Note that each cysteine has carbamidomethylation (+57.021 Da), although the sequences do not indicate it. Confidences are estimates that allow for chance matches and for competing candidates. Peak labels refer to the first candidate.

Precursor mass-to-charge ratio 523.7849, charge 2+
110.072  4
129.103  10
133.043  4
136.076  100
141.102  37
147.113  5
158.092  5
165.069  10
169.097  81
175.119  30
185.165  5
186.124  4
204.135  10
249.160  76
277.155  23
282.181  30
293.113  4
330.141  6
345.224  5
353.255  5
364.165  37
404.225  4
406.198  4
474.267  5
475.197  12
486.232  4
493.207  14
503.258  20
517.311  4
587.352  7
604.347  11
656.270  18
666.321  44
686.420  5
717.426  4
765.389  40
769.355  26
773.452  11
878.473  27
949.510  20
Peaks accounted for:
175.119	y1 +R
503.258	y5
666.321	y6 +Y
765.389	y7 +V
878.473	y8 +I
949.510	y9 +A
169.097	b2 +PA
282.181	b3 +I
158.092	y1-NH3
330.141	y3-NH3
486.232	y5-NH3
141.102	a2
136.076	immonium Y
What it could be:
- PAIVYGVGDR - firm, 99%
PTMs: none; Monoisotopic mass: 1045.5556 Da; Explained intensity: 58%; Backbone bonds with an ion: 6 of 9; Neutral mass: 1045.555 Da; Order not shown by the fragments: G6-D9

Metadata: The study's record names Spodoptera frugiperda and Trichoplusia ni. Recorded for this sample: strain: Sf21; material: cells; extract: tryptic peptides, high pH reversed-phase prefractionated; method: MaxQuant Andromeda peak list, HCD FTMS. Digestion protease: trypsin. Fragments with a clear isotope pattern were recalculated as singly charged ions.